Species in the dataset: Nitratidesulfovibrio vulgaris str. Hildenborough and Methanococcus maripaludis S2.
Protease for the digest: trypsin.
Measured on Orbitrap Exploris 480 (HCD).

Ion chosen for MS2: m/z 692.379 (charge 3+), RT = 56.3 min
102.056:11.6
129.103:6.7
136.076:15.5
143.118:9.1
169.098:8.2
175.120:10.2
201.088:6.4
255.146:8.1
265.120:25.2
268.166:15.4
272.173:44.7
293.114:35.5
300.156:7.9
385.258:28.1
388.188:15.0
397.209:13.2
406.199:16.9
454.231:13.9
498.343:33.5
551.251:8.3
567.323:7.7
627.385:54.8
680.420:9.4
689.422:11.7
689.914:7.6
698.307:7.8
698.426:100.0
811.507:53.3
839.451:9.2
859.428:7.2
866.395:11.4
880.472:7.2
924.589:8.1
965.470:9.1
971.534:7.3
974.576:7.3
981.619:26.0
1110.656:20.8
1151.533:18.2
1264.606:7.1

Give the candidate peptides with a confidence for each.
EYIYEPAVEGLLAELLPR (secure, 99%)

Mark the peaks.
175.120 y1, 272.173 y2, 385.258 y3, 498.343 y4, 627.385 y5, 698.426 y6, 811.507 y7, 924.589 y8, 981.619 y9, 1110.656 y10, 293.114 b2, 406.199 b3, 698.307 b5, 866.395 b7, 965.470 b8, 1151.533 b10, 1264.606 b11, 255.146 y2-17, 388.188 b3-18, 551.251 b4-18, 102.056 a1, 265.120 a2, 169.098 PA internal, 201.088 AE internal, 268.166 PAV internal, 300.156 AVE internal, 397.209 EPAV internal, 454.231 PAVEG internal, 136.076 imm. Y

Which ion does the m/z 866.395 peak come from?
What appears at m/z 866.395 is b7, namely the first 7 residues (EYIYEPA), charge 1+.

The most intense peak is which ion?
What appears at m/z 698.426 is y6, namely the last 6 residues (AELLPR), charge 1+.

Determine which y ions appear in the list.
y1, y2, y3, y4, y5, y6, y7, y8, y9 and y10.